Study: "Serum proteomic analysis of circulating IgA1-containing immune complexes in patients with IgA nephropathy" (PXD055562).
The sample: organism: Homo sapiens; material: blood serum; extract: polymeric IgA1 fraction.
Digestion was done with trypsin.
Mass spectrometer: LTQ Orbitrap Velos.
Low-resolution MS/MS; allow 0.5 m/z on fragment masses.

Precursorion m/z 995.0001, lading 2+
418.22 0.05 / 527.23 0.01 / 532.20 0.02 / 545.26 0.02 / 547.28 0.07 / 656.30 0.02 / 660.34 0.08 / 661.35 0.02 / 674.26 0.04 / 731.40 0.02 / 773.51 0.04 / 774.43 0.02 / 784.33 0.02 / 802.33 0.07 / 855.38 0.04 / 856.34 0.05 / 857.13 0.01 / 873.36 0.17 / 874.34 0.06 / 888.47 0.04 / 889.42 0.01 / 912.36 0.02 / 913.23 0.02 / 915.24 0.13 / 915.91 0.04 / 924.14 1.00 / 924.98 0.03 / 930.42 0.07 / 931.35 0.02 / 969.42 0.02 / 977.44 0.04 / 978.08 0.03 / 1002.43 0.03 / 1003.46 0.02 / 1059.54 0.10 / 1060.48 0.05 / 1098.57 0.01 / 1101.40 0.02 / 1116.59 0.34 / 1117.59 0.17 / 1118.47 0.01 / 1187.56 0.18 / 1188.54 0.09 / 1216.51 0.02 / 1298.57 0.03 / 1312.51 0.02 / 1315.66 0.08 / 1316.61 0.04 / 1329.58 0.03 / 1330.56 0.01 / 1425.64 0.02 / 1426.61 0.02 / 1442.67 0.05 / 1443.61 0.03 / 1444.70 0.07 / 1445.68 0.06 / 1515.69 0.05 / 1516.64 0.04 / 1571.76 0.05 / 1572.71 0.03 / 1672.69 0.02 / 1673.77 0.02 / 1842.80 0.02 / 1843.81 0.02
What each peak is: 418.22 (y4); 547.28 (y5); 660.34 (y6); 773.51 (y7); 888.47 (y8); 1002.43 (y9); 1059.54 (y10); 1116.59 (y11); 1187.56 (y12); 1315.66 (y13); 1444.70 (y14); 1515.69 (y15); 924.14 (y18++); 545.26 (b6); 674.26 (b7); 802.33 (b8); 873.36 (b9); 930.42 (b10); 1101.40 (b12); 1216.51 (b13); 1329.58 (b14); 1442.67 (b15); 1571.76 (b16); 1672.69 (b17); 1098.57 (y11-H2O); 1298.57 (y13-NH3); 915.24 (y18-H2O++); 527.23 (b6-H2O); 656.30 (b7-H2O); 784.33 (b8-H2O); 855.38 (b9-H2O); 856.34 (b9-NH3); 912.36 (b10-H2O); 969.42 (b11-H2O); 1312.51 (b14-NH3); 1425.64 (b15-NH3); 661.35 (y6 13C); 874.34 (b9 13C); 889.42 (y8 13C); 931.35 (b10 13C); 1003.46 (y9 13C); 1060.48 (y10 13C); 1117.59 (y11 13C); 1188.54 (y12 13C); 1316.61 (y13 13C); 1330.56 (b14 13C); 1443.61 (b15 13C); 1445.68 (y14 13C); 1516.64 (y15 13C); 1572.71 (b16 13C); 1673.77 (b17 13C)
Potential peptides:
- AAPSFAEQAGGNDLLETGIK	very high, 99%
Modifications: none
Molecular formula: C86H137N23O31
Intensity explained: 93%
Bonds covered: 14 of 19
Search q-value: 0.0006
Order taken from the database: P3-F5, G18-K20